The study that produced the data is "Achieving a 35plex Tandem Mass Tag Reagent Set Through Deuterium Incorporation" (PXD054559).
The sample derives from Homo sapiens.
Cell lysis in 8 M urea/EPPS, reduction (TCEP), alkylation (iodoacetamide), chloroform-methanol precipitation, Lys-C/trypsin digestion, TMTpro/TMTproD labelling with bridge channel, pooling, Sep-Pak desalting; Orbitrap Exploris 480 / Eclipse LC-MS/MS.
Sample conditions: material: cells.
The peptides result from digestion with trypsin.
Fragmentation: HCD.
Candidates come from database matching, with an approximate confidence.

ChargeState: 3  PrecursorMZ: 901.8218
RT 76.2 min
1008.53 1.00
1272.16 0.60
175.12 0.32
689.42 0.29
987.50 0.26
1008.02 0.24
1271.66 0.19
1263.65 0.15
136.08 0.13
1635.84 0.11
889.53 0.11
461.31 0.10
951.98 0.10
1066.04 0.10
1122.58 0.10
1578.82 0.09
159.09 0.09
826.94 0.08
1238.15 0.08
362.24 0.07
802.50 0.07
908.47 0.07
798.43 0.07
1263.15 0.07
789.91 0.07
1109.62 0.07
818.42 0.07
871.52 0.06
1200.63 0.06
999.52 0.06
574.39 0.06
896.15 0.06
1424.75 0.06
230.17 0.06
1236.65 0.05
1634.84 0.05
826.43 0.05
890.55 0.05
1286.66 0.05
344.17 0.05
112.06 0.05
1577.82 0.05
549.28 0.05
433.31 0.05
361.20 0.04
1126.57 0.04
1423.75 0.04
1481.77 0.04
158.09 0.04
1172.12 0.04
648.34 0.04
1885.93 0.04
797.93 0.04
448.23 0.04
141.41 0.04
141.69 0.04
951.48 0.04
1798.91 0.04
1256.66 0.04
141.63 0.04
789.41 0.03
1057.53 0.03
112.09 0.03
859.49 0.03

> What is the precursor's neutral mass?
Taking the proton mass 1.00728 off the m/z and then multiplying by 3 gives 2702.444 Da.

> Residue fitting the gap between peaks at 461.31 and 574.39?
Difference 113.08, in line with leucine or isoleucine (L/I) (residue mass 113.08).

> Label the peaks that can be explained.
175.12 [y1 +R]; 361.20 [y2 +W]; 448.23 [y3 +S]; 549.28 [y4 +T]; 648.34 [y5 +V]; 987.50 [y8 +PQN]; 797.93 [y14²⁺]; 826.43 [y15²⁺ +G]; 951.48 [y17²⁺ +SY]; 1008.02 [y18²⁺ +L]; 362.24 [b1 +[+304.2071]-G]; 461.31 [b2 +V]; 574.39 [b3 +L]; 689.42 [b4 +D]; 802.50 [b5 +L]; 889.53 [b6 +S]; 1109.62 [b8 +YG]; 1172.12 [b20²⁺]; 158.09 [y1-NH3]; 344.17 [y2-NH3]; 1126.57 [y9-NH3]; 1423.75 [y12-NH3]; 1577.82 [y14-NH3]; 789.41 [y14-NH3²⁺]; 1634.84 [y15-NH3]; 999.52 [y18-NH3²⁺]; 871.52 [b6-H2O]; 1256.66 [b21-NH3²⁺]; 433.31 [a2]; 896.15 [p-NH3³⁺]; 112.09 [immonium R-NH3]; 136.08 [immonium Y]; 159.09 [immonium W]; 789.91 [y14-NH3²⁺ M+1]; 798.43 [y14²⁺ M+1]; 826.94 [y15²⁺ M+1]; 1424.75 [y12-NH3 M+1]

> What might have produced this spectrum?
[+304.2071]-GVLDLSYGPGPSLRPQNVTSWR - 99%